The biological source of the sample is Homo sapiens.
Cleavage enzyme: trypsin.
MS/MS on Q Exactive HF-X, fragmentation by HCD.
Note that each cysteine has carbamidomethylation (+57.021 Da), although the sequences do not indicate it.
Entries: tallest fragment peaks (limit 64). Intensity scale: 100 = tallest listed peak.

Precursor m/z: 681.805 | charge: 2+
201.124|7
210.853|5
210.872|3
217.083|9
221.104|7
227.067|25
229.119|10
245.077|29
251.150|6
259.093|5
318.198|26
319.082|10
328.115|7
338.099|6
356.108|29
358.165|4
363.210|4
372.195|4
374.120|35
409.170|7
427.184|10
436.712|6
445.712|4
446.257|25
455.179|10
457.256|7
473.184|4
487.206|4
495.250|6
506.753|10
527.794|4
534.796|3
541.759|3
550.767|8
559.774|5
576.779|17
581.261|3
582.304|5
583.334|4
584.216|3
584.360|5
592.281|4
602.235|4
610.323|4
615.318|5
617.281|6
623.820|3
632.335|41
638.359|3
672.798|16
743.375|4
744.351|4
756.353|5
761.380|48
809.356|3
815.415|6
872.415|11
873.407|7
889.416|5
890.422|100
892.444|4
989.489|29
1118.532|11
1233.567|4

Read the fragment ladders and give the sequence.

The precursor m/z of 681.805 at charge 2+ translates to a neutral mass of 1361.595 Da.

y ions read from the C-terminal end; the starting point is water plus a proton (19.018):
y2 318.198: +299.180 = a gap (could be L/I + W, in either order)
y3 446.257: +128.059 = Q
y4 632.335: +186.078 = W
y5 761.380: +129.045 = E
y6 890.422: +129.042 = E
y7 989.489: +99.067 = V
y8 1118.532: +129.043 = E
y9 1233.567: +115.035 = D
Remaining mass between the last y ion and MH+: 129.04 = E

Beginning at a proton (1.007), read the b ions from the N-terminus:
b2 245.077: +244.070 = a gap (could be D + E, or M(+15.99) + P, in either order)
b3 374.120: +129.043 = E
b4 473.184: +99.064 = V
b5 602.235: +129.051 = E

The steps fix EDEVEEWQ<gap 299.180>, where a mass stands for residues that they leave open.

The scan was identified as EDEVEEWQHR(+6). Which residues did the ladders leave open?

- HR(+6): calculated 299.180, observed 299.180
The peptide's calculated mass is 1361.594 Da.

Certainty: 99%
Peak assignments: 318.20 y2 | 446.26 y3 | 632.34 y4 | 761.38 y5 | 890.42 y6 | 445.71 y6^2 | 989.49 y7 | 495.25 y7^2 | 1118.53 y8 | 559.77 y8^2 | 1233.57 y9 | 617.28 y9^2 | 245.08 b2 | 374.12 b3 | 473.18 b4 | 602.24 b5 | 743.38 y5-18 | 744.35 y5-17 | 872.42 y6-18 | 436.71 y6-18^2 | 550.77 y8-18^2 | 227.07 b2-18 | 356.11 b3-18 | 455.18 b4-18 | 584.22 b5-18 | 217.08 a2 | 672.80 prec-18^2 | 201.12 int. EV-28 | 229.12 int. EV | 259.09 int. EE | 487.21 int. EVEE